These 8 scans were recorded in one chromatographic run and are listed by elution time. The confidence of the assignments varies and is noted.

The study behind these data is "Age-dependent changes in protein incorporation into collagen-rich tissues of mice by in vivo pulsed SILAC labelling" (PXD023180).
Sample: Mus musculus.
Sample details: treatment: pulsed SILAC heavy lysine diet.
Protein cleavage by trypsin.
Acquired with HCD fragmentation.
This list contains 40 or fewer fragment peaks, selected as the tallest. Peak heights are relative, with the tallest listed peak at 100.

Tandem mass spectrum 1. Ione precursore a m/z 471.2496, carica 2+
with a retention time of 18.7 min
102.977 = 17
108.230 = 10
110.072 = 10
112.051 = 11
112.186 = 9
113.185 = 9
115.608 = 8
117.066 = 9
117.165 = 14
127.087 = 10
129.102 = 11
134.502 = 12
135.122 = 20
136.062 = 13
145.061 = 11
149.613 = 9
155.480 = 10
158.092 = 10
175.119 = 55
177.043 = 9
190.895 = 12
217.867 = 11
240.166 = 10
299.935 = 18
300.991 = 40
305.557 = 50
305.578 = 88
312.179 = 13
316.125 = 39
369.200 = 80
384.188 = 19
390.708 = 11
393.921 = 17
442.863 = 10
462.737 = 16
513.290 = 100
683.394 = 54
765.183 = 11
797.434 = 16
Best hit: no peptide assigned

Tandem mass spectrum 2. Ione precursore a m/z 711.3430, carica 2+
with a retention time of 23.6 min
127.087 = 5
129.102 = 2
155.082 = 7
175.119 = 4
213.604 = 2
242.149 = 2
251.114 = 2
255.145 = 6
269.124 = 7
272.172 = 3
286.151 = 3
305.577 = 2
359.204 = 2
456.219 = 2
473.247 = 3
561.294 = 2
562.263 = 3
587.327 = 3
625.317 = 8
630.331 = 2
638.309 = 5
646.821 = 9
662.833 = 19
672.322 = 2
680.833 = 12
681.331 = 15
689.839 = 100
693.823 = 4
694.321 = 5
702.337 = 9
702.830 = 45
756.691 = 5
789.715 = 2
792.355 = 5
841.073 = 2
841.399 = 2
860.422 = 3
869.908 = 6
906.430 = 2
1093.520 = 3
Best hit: ERFETER[Deamidated]NSPR
Conf.: 0.90
Could also be: none
Annotated peaks:
y1 +R	175.119
y2 +P	272.172
y3 +S	359.204
y4 +N	473.247
y5 +R[Deamidated]	630.331
y7 +TE	860.422
y10(2+) +RFE	646.821
b2 +ER	286.151
b4 +FE	562.263
b6 +TE	792.355
y2-NH3	255.145
y4-NH3	456.219
y10-NH3(2+)	638.309
b2-NH3	269.124
p-H2O(2+)	702.337
p-NH3(2+)	702.830

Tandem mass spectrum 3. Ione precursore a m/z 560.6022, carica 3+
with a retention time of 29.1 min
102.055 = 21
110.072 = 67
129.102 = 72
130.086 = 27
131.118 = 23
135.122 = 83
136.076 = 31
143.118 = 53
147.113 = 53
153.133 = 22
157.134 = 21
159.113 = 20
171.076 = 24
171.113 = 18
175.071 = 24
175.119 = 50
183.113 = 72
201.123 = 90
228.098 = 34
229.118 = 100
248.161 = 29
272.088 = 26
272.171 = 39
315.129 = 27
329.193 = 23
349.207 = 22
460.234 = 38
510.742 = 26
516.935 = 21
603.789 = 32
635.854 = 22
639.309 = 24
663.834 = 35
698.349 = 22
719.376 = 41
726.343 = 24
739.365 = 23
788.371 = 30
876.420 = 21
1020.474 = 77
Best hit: LDSSASVGSHNFETTK
Conf.: 0.99
Could also be: none
Annotated peaks:
y1 +K	147.113
y2 +T	248.161
y3 +T	349.207
y6 +NFE	739.365
y7 +H	876.420
y9 +GS	1020.474
y9(2+)	510.742
y11(2+) +SV	603.789
y12(2+) +A	639.309
y14(2+) +SS	726.343
b2 +LD	229.118
y1-H2O	129.102
y1-NH3	130.086
a2	201.123
SS internal	175.071
immonium E	102.055
immonium H	110.072

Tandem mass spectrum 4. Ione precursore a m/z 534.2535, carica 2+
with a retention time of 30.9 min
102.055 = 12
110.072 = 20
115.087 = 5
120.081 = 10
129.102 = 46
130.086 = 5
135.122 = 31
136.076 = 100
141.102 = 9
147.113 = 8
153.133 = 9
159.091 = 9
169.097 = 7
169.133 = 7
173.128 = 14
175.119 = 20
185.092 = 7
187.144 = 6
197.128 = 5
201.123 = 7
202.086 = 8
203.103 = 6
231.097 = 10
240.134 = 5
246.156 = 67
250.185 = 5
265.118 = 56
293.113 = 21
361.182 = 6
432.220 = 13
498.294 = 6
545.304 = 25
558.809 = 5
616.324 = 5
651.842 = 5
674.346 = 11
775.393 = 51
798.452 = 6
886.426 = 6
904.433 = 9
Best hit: YETELADAR
Conf.: 0.99
Could also be: none
Annotated peaks:
y1 +R	175.119
y2 +A	246.156
y3 +D	361.182
y4 +A	432.220
y5 +L	545.304
y6 +E	674.346
y7 +T	775.393
y8 +E	904.433
b2 +YE	293.113
y8-H2O	886.426
a2	265.118
ET-CO internal	203.103
ET internal	231.097
immonium E	102.055
immonium Y	136.076

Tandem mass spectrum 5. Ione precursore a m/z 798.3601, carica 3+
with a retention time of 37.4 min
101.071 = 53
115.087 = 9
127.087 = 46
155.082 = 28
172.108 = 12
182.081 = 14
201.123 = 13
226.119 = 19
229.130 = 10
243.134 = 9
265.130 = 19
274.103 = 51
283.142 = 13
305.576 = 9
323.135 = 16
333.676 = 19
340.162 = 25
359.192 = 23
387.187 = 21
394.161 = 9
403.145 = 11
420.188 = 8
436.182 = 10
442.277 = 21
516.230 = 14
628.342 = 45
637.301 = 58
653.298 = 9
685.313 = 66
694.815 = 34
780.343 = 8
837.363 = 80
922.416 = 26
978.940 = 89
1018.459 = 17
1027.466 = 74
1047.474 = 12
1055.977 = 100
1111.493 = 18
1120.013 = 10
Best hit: GPQGPP[Oxidation]GLP[Oxidation]GDDGMRGEDGEIGPR
Conf.: 0.40
Could also be: other - 0.60
Annotated peaks:
y4	442.277
y6 +GE	628.342
y12(2+)	637.301
y13(2+) +D	694.815
y16(2+) +P[Oxidation]GD	837.363
y18(2+) +GL	922.416
y19(2+) +P[Oxidation]	978.940
y20(2+) +P	1027.466
y21(2+) +G	1055.977
y22(2+) +Q	1120.013
b2 +GP	155.082
b3 +Q	283.142
b4 +G	340.162
y20-H2O(2+)	1018.459
y22-NH3(2+)	1111.493
b3-H2O	265.130
b4-NH3	323.135
b5-NH3	420.188
a2	127.087
PQ internal	226.119
EI internal	243.134
immonium Q	101.071

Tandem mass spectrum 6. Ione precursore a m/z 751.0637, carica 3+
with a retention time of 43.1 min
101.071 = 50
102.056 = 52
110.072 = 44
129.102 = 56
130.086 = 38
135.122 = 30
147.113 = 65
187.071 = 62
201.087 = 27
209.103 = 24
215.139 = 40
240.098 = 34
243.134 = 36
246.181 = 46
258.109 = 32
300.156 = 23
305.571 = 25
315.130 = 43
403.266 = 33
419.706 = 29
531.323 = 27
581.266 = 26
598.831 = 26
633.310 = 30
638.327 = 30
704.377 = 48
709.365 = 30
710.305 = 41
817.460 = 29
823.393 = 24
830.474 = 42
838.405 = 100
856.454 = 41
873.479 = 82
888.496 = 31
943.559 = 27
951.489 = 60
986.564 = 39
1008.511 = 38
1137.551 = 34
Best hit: KHADSVAELGEQIDNLQR[Deamidated]VK
Conf.: 0.90
Could also be: none
Annotated peaks:
y1 +K	147.113
y2 +V	246.181
y3 +R[Deamidated]	403.266
y4 +Q	531.323
y7 +DNL	873.479
y8 +I	986.564
b6	638.327
b7 +A	709.365
b8 +E	838.405
b8(2+)	419.706
b9 +L	951.489
b10 +G	1008.511
b11 +E	1137.551
b12(2+) +Q	633.310
y1-H2O	129.102
y1-NH3	130.086
y7-NH3	856.454
AD internal	187.071
AE internal	201.087
HA internal	209.103
EL-CO internal	215.139
EQ-H2O internal	240.098
EL internal	243.134
EQ internal	258.109
VAE internal	300.156
GEQ internal	315.130
immonium Q	101.071
immonium E	102.056
immonium H	110.072

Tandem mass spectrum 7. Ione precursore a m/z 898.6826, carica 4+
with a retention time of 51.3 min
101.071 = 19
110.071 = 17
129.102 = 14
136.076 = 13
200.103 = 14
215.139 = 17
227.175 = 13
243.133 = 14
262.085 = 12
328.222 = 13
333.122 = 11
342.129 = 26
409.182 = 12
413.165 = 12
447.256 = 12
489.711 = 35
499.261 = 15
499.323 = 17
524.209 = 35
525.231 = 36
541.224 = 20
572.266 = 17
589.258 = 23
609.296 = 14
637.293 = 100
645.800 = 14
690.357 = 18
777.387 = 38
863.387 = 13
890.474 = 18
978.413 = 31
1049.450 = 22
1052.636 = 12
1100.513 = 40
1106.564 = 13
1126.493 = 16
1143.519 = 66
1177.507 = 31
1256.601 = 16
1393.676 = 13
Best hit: DGVHDIPEDAQLETAEN[Deamidated]SSVIIIPEC[Carbamidomethyl]TRAHSGK at M+2
Conf.: 0.70
Could also be: DGVHDIPEDAQLETAENSSVIIIPEC[Carbamidomethyl]TRAHSGK at M+3 - 0.15
Annotated peaks (first sequence):
y5	499.261
b4	409.182
b5 +D	524.209
b6 +I	637.293
b8 +PE	863.387
b9 +D	978.413
b9(2+)	489.711
b10 +A	1049.450
b10(2+)	525.231
b11 +Q	1177.507
b11(2+)	589.258
b12(2+) +L	645.800
b30(3+)	1100.513
y1-H2O	129.102
a6	609.296
AQ internal	200.103
LE-CO internal	215.139
II internal	227.175
LE internal	243.133
C[Carbamidomethyl]T internal	262.085
PED internal	342.129
PEDA internal	413.165
PEDAQ internal	541.224
immonium Q	101.071
immonium H	110.071

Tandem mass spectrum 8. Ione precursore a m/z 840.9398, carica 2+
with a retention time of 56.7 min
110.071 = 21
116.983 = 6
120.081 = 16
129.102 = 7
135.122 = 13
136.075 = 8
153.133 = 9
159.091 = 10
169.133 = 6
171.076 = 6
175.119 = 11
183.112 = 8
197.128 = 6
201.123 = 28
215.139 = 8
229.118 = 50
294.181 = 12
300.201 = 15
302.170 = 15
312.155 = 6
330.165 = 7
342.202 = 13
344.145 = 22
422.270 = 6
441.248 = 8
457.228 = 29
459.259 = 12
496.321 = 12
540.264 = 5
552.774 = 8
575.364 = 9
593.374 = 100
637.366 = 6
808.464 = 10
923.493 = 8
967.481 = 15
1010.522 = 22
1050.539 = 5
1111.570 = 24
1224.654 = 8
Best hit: LDLDLTSDSQPPVFK[Label:13C(6)]
Conf.: 0.99
Could also be: none
Annotated peaks:
y1 +K[Label:13C(6)]	153.133
y2 +F	300.201
y4 +PV	496.321
y5 +P	593.374
y7 +SQ	808.464
y8 +D	923.493
y9 +S	1010.522
y10 +T	1111.570
y11 +L	1224.654
b2 +LD	229.118
b3 +L	342.202
b4 +D	457.228
y1-H2O	135.122
a2	201.123
PV-CO internal	169.133
PV internal	197.128
LT internal	215.139
PPV internal	294.181
LTS internal	302.170
DLT-H2O internal	312.155
DLT internal	330.165
DLD internal	344.145
PPVF internal	441.248
immonium F	120.081